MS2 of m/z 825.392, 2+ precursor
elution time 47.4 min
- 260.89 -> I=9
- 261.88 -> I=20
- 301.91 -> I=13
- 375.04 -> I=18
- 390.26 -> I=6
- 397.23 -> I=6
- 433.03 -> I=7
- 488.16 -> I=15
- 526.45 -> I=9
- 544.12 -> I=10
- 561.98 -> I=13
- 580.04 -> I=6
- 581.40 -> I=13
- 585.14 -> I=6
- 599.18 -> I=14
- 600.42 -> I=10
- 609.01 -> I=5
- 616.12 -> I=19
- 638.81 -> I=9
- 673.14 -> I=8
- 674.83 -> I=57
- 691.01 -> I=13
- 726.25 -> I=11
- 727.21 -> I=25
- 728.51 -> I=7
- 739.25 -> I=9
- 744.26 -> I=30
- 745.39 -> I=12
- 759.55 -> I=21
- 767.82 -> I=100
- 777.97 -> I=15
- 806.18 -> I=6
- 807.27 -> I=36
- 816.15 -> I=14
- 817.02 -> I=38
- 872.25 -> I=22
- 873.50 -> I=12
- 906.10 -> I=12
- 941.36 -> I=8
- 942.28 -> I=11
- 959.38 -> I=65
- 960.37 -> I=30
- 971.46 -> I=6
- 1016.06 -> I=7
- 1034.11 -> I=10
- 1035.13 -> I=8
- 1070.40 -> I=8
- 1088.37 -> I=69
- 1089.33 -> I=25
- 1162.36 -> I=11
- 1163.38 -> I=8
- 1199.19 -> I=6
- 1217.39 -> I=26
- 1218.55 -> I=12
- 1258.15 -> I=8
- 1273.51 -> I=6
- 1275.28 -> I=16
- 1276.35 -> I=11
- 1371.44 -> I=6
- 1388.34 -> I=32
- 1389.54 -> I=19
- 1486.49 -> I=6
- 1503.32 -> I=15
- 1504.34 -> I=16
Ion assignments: y(2) +DK (261.88) | y(3) +I (375.04) | y(4) +L (488.16) | y(5) +Q (616.12) | y(6) +Q (744.26) | y(7) +K (872.25) | y(8) +S (959.38) | y(9) +E (1088.37) | y(10) +E (1217.39) | y(10)^2 (609.01) | y(11)^2 +M (674.83) | y(12)^2 +E (739.25) | y(13)^2 +G (767.82) | b(3) +DGE (301.91) | b(4) +M (433.03) | b(5) +E (561.98) | b(6) +E (691.01) | b(7) +S (777.97) | b(8) +K (906.10) | b(9) +Q (1034.11) | b(10) +Q (1162.36) | b(11) +L (1275.28) | b(12) +I (1388.34) | b(13) +D (1503.32) | y(5)-17 (599.18) | y(6)-18 (726.25) | y(6)-17 (727.21) | y(8)-18 (941.36) | y(8)-17 (942.28) | y(9)-18 (1070.40) | b(6)-18 (673.14) | b(9)-18 (1016.06) | b(11)-17 (1258.15) | b(12)-17 (1371.44) | b(13)-17 (1486.49) | precursor-18^2 (816.15) | precursor-17^2 (817.02) | y(6)+i (745.39) | y(8)+i (960.37) | b(9)+i (1035.13) | y(9)+i (1089.33) | b(10)+i (1163.38) | y(10)+i (1218.55) | b(11)+i (1276.35) | b(13)+i (1504.34)
Assignment: DGEMEESKQQLIDK
Confidence: 99%
Molecular formula: C67H112N18O28S
Calculated mass: 1648.7614 Da
Share of listed intensity explained: 82%
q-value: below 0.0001
Observed mass: 1648.769 Da

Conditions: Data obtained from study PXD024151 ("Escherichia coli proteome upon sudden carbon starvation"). Derived from Escherichia coli. Sample details: material: cells. The digesting enzyme was trypsin. Instrument: LTQ Orbitrap Elite; fragmentation: CID. Fragment tolerance: 0.5 m/z.